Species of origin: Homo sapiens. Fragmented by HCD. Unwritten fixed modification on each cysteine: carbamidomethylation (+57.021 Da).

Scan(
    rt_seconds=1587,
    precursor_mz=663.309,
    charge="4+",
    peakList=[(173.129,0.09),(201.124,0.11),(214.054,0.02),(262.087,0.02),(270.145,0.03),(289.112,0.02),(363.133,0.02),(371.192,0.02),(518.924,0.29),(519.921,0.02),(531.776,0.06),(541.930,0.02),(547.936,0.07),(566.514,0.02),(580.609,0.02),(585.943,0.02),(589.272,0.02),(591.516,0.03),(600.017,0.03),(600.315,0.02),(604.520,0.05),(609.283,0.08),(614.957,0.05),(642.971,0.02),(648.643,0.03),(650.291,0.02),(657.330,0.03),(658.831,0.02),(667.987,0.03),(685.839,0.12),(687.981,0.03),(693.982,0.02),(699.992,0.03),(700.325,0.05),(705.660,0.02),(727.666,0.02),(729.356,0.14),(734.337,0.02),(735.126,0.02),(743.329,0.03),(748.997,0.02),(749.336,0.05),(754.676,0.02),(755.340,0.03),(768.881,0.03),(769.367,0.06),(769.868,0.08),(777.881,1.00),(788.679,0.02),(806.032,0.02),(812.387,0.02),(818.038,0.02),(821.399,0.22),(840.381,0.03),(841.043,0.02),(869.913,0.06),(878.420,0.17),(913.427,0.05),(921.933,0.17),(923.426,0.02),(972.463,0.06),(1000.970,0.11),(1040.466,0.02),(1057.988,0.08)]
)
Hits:
#1 ISSTM[Oxidation]NGTSNSPSGNHQSSFANRPR	0.99
Mods: oxidation on M5
Molecular formula: C105H168N38O41S
Theoretical neutral mass: 2649.1950 Da
Cleavages seen: 14 of 24
Organism: Homo sapiens
Observed mass: 2649.207 Da
Order taken from the database: I1-S2, S3-T4, Q17-R25
Fragment assignments:
  173.129 a2
  201.124 b2
  262.087 int(M[Oxidation]N)
  270.145 b3-H2O
  363.133 int(TM[Oxidation]N)
  371.192 b4-H2O
  518.924 y14³⁺
  531.776 y9²⁺
  547.936 y15³⁺
  585.943 y16³⁺
  600.315 y10²⁺
  614.957 y17³⁺
  648.643 y18³⁺
  650.291 b6
  657.330 y11²⁺
  685.839 y12²⁺
  705.660 y20³⁺
  729.356 y13²⁺
  754.676 y21³⁺
  768.881 y14-H2O²⁺
  769.367 y14-NH3²⁺
  769.868 y14-NH3²⁺ M+1
  777.881 y14²⁺
  812.387 y15-H2O²⁺
  821.399 y15²⁺
  869.913 y16-NH3²⁺
  878.420 y16²⁺
  913.427 y17-NH3²⁺
  921.933 y17²⁺
  972.463 y18²⁺
  1000.970 y19²⁺
  1057.988 y20²⁺